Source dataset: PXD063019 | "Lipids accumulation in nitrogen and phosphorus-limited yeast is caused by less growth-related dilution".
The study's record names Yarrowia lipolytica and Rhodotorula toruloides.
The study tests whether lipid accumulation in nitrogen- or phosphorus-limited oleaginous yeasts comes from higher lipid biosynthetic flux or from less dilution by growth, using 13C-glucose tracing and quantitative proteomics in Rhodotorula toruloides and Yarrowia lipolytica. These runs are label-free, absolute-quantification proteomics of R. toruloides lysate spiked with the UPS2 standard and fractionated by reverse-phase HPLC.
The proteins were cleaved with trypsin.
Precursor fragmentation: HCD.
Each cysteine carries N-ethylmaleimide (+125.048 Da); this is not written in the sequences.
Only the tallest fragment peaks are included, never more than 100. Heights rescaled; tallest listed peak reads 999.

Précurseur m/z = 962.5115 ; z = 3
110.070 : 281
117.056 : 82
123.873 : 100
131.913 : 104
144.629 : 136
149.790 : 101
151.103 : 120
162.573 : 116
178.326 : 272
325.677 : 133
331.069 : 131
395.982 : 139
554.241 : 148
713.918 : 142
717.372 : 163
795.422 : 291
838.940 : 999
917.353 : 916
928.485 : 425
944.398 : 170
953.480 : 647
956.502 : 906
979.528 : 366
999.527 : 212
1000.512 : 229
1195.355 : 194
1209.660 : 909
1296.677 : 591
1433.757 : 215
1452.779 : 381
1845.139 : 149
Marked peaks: 110.07 is imm. H; 717.37 is y15^2; 795.42 is b16^2; 838.94 is b17^2; 928.49 is y10; 956.50 is precursor-H2O^3; 979.53 is b20^2; 999.53 is y11; 1209.66 is y13; 1296.68 is y14; 1433.76 is y15; 1452.78 is b15
Rank 1: SRSPAPATTQSLAALHSPLAPSTAAGATPR, 60% or other, 40%
Neutral mass: 2884.513 Da